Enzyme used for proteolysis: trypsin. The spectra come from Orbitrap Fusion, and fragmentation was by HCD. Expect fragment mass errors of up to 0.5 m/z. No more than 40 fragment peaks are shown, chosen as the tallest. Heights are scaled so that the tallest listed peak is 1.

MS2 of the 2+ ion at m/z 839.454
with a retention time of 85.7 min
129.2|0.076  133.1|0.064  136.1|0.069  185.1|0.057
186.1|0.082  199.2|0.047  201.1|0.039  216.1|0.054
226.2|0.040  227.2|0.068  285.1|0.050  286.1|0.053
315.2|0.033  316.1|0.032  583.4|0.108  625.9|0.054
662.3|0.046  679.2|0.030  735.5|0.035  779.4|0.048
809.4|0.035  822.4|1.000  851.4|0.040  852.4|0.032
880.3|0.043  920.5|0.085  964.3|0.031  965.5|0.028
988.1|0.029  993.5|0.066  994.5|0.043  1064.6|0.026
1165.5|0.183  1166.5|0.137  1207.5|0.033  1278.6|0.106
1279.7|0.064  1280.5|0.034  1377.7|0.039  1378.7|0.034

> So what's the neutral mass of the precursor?
Mass (neutral) 1676.893 Da, computed as (m/z − 1.00728) × 2.

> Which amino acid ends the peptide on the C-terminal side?
P, that is, proline.

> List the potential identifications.
TNVPHIFAIGDIVGQP
Confidence: confident, 99%
Alternative assignments: nothing close

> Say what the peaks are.
b2 (216.1), y2-H2O (226.2), b3 (315.2), b11++ (583.4), b6 (662.3), b7 (809.4), y9-H2O (851.4), b8 (880.3), b9 (993.5), b9 13C (994.5), b11 (1165.5), b11 13C (1166.5), b12 (1278.6), b12 13C (1279.7), b13 (1377.7), b13 13C (1378.7)